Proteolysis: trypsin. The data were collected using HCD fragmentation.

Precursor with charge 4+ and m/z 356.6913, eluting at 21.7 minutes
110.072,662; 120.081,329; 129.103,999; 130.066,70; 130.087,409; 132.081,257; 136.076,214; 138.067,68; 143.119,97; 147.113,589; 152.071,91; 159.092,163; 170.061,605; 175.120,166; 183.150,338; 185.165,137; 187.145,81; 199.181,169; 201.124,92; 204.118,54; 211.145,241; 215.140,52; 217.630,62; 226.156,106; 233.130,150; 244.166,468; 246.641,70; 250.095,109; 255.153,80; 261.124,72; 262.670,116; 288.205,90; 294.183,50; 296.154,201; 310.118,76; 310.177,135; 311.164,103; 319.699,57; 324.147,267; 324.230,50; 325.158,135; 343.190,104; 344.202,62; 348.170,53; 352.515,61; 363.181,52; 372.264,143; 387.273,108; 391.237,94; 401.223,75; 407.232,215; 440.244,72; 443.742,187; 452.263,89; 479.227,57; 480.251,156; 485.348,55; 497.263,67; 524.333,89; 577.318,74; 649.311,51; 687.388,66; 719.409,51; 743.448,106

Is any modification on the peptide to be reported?
None.

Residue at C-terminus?
Arginine, written R.

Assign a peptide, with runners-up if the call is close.
DGHIVTNYHVIR
Estimated confidence: 99%
Lower-ranked matches: nothing close

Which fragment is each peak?
| m/z | ion |
|---|---|
| 110.072 | H immonium |
| 136.076 | Y immonium |
| 175.120 | y1+ |
| 262.670 | y4++ |
| 387.273 | y3+ |
| 288.205 | y2+ |
| 524.333 | y4+ |
| 310.118 | b3+ |
| 401.223 | y6++ |
| 687.388 | y5+ |
| 344.202 | y5++ |

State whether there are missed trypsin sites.
Missed sites: 0.

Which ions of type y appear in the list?
y1, y2, y3, y4, y5 and y6.

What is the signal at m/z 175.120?
Peak m/z 175.120 -> y1+: the last residue (R), charge 1+.

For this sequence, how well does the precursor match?
With a calculated m/z of 356.6915, the error comes to -0.5 ppm.